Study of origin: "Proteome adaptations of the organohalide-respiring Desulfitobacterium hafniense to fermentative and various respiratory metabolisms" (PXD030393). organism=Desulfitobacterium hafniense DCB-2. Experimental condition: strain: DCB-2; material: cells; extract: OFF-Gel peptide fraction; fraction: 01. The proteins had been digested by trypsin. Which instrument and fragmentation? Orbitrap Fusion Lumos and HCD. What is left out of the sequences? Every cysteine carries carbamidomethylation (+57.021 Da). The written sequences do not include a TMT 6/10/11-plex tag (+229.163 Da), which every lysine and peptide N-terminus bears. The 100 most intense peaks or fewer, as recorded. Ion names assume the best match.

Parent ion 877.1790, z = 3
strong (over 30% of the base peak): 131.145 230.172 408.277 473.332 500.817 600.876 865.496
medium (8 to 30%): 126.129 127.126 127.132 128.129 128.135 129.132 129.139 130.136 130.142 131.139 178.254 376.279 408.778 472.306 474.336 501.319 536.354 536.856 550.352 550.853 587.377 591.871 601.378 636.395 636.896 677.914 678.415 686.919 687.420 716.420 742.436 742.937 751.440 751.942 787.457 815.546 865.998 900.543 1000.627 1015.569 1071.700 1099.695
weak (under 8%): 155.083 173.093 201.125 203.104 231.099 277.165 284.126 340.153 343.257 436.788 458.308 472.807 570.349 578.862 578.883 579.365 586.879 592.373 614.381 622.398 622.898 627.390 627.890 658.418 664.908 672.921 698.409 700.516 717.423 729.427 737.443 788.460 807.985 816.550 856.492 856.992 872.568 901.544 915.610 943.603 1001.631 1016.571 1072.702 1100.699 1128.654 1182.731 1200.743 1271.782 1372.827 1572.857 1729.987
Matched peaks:
473.33: y2
230.17: tag ion
600.88: b8^2
408.28: b3^2
500.82: b6^2
865.50: b13^2
131.15: reporter
129.14: reporter
129.13: reporter
787.46: y5
130.14: reporter
866.00: b13^2 iso1
128.14: reporter
130.14: reporter
636.40: b9^2
126.13: reporter
751.44: b11^2
376.28: y1
587.38: y3
128.13: reporter
131.14: reporter
550.35: b7^2
677.91: b10-H2O^2
127.13: reporter
591.87: b8-H2O^2
686.92: b10^2
127.13: reporter
716.42: y4
1000.63: b6
815.55: b3
601.38: b8^2 iso1
474.34: y2 iso1
1071.70: a7
1099.70: b7
751.94: b11^2 iso1
1015.57: y7
742.44: b11-H2O^2
550.85: b7^2 iso1
636.90: b9^2 iso1
900.54: y6
408.78: b3^2 iso1
501.32: b6^2 iso1
472.31: b5^2
687.42: b10^2 iso1
678.42: b10-H2O^2 iso1
742.94: b11-H2O^2 iso1
592.37: b8-H2O^2 iso1
231.10: internal TE
788.46: y5 iso1
627.39: b9-H2O^2
1128.65: y8
1200.74: b8
856.49: b13-H2O^2
1271.78: b9
698.41: y4-H2O
1001.63: b6 iso1
201.13: internal VT
943.60: b5
343.26: b1
915.61: a5
436.79: b4^2
717.42: y4 iso1
627.89: b9-H2O^2 iso1
700.52: b2
807.99: b12^2
570.35: y3-NH3
1016.57: y7 iso1
816.55: b3 iso1
1100.70: b7 iso1
901.54: y6 iso1
1072.70: a7 iso1
856.99: b13-H2O^2 iso1
155.08: internal TA-H2O
203.10: internal TE-CO
1372.83: b10
1729.99: b13
173.09: internal TA
872.57: b4
472.81: b5^2 iso1
1182.73: b8-H2O
Leading candidate: LKDGAGVTATELDIAENPK [very high]
Modifications: only the fixed ones; Formula: C107[13C]12H200N25[15N]3O37; Share of listed intensity explained: 91%; Backbone bonds with an ion: 18 of 18; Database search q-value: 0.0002; Source protein: Lipoprotein (Dhaf_1485, B8FP12); Neutral mass: 2628.515 Da; Order not shown by the fragments: none